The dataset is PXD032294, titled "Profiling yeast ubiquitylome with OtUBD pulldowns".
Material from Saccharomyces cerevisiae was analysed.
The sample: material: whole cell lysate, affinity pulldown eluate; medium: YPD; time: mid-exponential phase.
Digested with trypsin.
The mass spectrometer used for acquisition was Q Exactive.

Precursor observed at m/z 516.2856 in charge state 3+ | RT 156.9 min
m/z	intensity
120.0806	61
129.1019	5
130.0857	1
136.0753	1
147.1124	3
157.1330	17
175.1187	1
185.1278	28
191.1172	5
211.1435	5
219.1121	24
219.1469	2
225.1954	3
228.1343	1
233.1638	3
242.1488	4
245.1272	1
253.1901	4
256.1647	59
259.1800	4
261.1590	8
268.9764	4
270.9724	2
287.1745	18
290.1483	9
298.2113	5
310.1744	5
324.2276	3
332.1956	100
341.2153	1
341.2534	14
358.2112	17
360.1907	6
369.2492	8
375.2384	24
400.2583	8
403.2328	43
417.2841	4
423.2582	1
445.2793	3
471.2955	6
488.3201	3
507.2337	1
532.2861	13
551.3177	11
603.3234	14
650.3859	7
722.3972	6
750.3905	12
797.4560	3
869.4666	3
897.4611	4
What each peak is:
ion	m/z
y1+ +K	147.1124
y2+ +Y	310.1744
y3+ +L	423.2582
y5+ +GA	551.3177
y6+ +V	650.3859
y7+ +F	797.4560
b4+	532.2861
b5+ +A	603.3234
b6+ +F	750.3905
b7+ +F	897.4611
y1-H2O+	129.1019
y1-NH3+	130.0857
a6+	722.3972
a7+	869.4666
internal-VGA	228.1343
internal-GAL	242.1488
internal-VGAL	341.2153
imm F	120.0806
imm Y	136.0753
Best hit: RFLDAFFVGALYK, probability 0.99
Modified residues: none | Molecular formula: C77H111N17O17 | Theoretical neutral mass: 1545.8344 Da | Explained intensity: 26% | Bonds covered: 8 of 12 | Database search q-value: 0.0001 | Protein: E3 ubiquitin-protein ligase RSP5 (RSP5, P39940) | Residues: 560-572 | Organism: Saccharomyces cerevisiae | Precursor neutral mass: 1545.835 Da | Order not fixed by the main ion series: R1-D4, G9-A10